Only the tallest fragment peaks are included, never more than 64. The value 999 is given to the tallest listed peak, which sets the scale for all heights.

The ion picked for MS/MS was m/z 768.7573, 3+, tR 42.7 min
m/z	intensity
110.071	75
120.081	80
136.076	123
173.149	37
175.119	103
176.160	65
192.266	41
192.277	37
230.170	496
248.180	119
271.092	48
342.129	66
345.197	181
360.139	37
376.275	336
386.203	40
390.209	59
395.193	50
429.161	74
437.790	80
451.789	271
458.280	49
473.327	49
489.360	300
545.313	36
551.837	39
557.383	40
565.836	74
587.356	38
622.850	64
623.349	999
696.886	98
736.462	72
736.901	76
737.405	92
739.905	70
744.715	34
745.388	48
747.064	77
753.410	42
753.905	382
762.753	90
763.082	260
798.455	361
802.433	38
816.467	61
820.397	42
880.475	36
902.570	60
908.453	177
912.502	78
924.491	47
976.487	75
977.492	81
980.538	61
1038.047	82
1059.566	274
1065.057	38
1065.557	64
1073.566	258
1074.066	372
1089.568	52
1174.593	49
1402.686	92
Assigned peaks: 376.275 y1 +K[TMT6plex] | 489.360 y2 +I | 798.455 y5 +PD[Dehydrated]D | 912.502 y6 +N | 1059.566 y7 +F | 1174.593 y8 +D | 1402.686 y10 +PM | 880.475 y11++ +K[TMT6plex] | 980.538 y13++ +LS | 345.197 b1 +[TMT6plex]-D | 458.280 b2 +L | 545.313 b3 +S | 902.570 b4 +K[TMT6plex] | 451.789 b4++ | 565.836 b6++ +PM | 623.349 b7++ +D | 696.886 b8++ +F | 753.905 b9++ +N | 802.433 b10++ +P | 908.453 b12++ +D[Dehydrated]D | 587.356 y3-NH3 | 745.388 b9-NH3++ | 762.753 parent-H2O+++ | 763.082 parent-NH3+++ | 120.081 immonium F | 230.170 cleaved tag
What it could be:
1. [TMT6plex]-DLSK[TMT6plex]PMDFNPD[Dehydrated]DIK[TMT6plex] 0.65
2. [TMT6plex]-DLSK[TMT6plex]PMDFNPDD[Dehydrated]IK[TMT6plex] 0.25
Positional isomers that this scan does not fully resolve.
Protein match: Periplasmic [NiFe] hydrogenase large subunit (DQK91_07035, A0A6P1ZIP9)
Species: Oceanidesulfovibrio marinus
Precursor neutral mass: 2303.250 Da

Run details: Species of origin: Oceanidesulfovibrio marinus. Recorded for this sample: run type: fraction series; strain: CS1; material: cells. The protein sample was treated with trypsin for digestion. MS/MS on Q Exactive Plus, fragmentation by HCD.